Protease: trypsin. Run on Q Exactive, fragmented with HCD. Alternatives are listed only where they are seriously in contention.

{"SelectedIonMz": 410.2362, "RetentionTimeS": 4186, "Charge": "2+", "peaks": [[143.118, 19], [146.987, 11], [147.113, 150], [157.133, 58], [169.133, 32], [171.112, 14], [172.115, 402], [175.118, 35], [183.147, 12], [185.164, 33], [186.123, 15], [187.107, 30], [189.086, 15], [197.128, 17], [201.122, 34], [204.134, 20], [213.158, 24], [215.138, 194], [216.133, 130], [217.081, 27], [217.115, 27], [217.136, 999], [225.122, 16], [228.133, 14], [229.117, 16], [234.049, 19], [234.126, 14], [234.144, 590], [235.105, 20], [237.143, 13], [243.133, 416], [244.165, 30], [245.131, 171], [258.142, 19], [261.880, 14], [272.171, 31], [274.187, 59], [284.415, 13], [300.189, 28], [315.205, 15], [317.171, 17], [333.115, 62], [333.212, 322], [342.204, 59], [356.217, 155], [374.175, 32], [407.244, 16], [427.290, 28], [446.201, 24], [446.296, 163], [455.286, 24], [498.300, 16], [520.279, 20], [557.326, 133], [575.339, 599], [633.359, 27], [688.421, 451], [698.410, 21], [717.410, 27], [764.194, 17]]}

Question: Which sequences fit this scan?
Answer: MLEIVSK
Probability correct: 99%

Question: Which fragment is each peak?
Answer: 147.113 = y1 | 185.164 = int(IV-CO) | 187.107 = int(VS) | 213.158 = int(IV) | 215.138 = y4-NH3(2+) | 216.133 = y2-H2O | 217.115 = y2-NH3 | 217.136 = a2 | 225.122 = int(LE-H2O) | 234.144 = y2 | 243.133 = int(LE) | 245.131 = b2 | 300.189 = int(IVS) | 315.205 = y3-H2O | 333.212 = y3 | 342.204 = int(EIV) | 356.217 = int(LEI) | 374.175 = b3 | 446.296 = y4 | 455.286 = int(LEIV) | 557.326 = y5-H2O | 575.339 = y5 | 688.421 = y6

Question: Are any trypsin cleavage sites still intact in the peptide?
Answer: None were missed.

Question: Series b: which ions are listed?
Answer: b2 and b3.

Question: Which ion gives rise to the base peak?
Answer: m/z: 217.136 | Ion: a2 | Description: the first 2 residues (ML), charge 1+, minus CO

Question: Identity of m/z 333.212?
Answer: The signal at m/z 333.212 corresponds to y3, namely the last 3 residues (VSK), charge 1+.